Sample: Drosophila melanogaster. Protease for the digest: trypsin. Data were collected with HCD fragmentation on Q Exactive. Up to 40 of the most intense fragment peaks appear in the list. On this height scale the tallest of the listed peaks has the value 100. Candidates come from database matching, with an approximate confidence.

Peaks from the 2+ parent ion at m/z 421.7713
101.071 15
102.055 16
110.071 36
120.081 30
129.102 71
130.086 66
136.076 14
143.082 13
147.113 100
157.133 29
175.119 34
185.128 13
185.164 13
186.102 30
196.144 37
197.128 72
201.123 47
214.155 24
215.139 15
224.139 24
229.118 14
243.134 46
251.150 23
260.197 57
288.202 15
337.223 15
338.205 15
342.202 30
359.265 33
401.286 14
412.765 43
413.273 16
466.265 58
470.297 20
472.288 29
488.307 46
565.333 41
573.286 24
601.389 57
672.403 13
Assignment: QLLEVLK - almost certain, 99%
Modifications: none
Error: +0.9 ppm
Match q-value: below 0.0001
Protein match: DNA topoisomerase 2 (Top2, P15348)
Protein positions: 317-323
Measured neutral mass: 841.528 Da
Order taken from the database: Q1-L2
Peak labels: 147.11 y1+ | 260.20 y2+ | 359.27 y3+ | 488.31 y4+ | 601.39 y5+ | 129.10 y1-H2O+ | 130.09 y1-NH3+ | 470.30 y4-H2O+ | 224.14 b2-H2O+ | 337.22 b3-H2O+ | 338.21 b3-NH3+ | 466.27 b4-H2O+ | 565.33 b5-H2O+ | 101.07 a1+ | 214.16 a2+ | 412.77 precursor-H2O++ | 201.12 EV-CO internal | 215.14 LE-CO internal | 229.12 EV internal | 243.13 LE internal | 342.20 LEV internal | 102.06 imm(E)